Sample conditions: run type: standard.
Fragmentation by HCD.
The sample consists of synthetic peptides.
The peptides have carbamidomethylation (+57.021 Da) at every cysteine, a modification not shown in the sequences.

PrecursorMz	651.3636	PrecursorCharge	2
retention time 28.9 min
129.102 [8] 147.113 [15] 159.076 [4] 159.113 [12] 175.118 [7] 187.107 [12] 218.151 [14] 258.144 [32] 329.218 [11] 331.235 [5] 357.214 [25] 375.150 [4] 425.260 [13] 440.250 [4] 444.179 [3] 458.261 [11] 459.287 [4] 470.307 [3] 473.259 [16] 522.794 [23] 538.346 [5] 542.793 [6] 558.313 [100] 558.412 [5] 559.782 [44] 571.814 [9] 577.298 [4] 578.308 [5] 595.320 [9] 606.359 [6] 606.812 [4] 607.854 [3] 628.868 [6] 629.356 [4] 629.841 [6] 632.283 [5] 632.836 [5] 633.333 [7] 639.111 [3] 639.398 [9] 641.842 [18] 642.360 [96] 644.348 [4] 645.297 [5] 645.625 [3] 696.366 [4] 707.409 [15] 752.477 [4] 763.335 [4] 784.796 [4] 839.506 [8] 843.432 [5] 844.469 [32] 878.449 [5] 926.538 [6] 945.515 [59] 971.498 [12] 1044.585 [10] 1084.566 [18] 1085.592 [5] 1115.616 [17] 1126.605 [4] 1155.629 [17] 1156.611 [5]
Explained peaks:
147.11  y1 +K
218.15  y2 +A
331.24  y3 +I
459.29  y4 +Q
606.36  y5 +F
707.41  y6 +T
844.47  y7 +H
945.52  y8 +T
473.26  y8^2
1044.59  y9 +V
522.79  y9^2
1115.62  y10 +A
558.31  y10^2
607.85  y11^2 +V
187.11  b2 +SV
258.14  b3 +A
357.21  b4 +V
458.26  b5 +T
595.32  b6 +H
696.37  b7 +T
843.43  b8 +F
971.50  b9 +Q
1084.57  b10 +I
542.79  b10^2
1155.63  b11 +A
578.31  b11^2
129.10  y1-H2O
440.25  b5-H2O
159.11  a2
329.22  a4
642.36  p-H2O^2
ID: SVAVTHTFQIAK
Confidence: confident, 99%
Formula: C59H96N16O17
Theoretical neutral mass: 1300.7139 Da
Explained intensity: 73%
Backbone bonds with an ion: 11 of 11
Neutral mass: 1300.713 Da
Order not shown by the fragments: none